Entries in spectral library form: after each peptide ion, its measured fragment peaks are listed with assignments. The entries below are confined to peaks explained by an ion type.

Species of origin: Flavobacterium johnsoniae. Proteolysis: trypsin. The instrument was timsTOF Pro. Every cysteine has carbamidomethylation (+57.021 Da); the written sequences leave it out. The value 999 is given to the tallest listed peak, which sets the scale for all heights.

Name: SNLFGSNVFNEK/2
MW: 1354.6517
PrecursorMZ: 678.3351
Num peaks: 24
202.082 70 b2
298.139 17 b3-NH3
315.166 220 b3
373.168 25 y3-NH3
390.200 98 y3
445.209 26 b4-NH3
462.232 39 b4
491.261 29 a5
501.252 27 b5-H2O
502.227 51 b5-NH3
519.260 39 b5
537.268 263 y4
606.290 29 b6
636.336 76 y5
733.349 28 y6-NH3
750.380 170 y6
801.384 49 b8-H2O
819.399 40 b8
837.408 194 y7
877.414 64 y8-NH3
894.433 999 y8
1024.479 48 y9-NH3
1041.501 703 y9
1154.588 260 y10
Match probability: 99%

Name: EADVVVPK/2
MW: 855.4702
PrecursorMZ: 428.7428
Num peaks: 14
244.162 999 y2
298.105 500 b3-H2O
314.172 99 DVV internal
316.110 49 b3
325.223 46 y3-H2O
343.232 96 y3
387.188 115 a4
397.170 282 b4-H2O
413.234 181 DVVV internal
415.182 65 b4
442.304 542 y4
541.373 326 y5
656.395 222 y6
727.429 201 y7
Match probability: 99%

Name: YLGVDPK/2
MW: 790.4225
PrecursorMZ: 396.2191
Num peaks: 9
226.158 82 y2-H2O
244.164 999 y2
249.158 245 a2
277.157 53 b2
359.194 57 y3
515.282 847 y5
548.275 47 b5
610.356 41 y6-H2O
628.368 743 y6
Match probability: 98%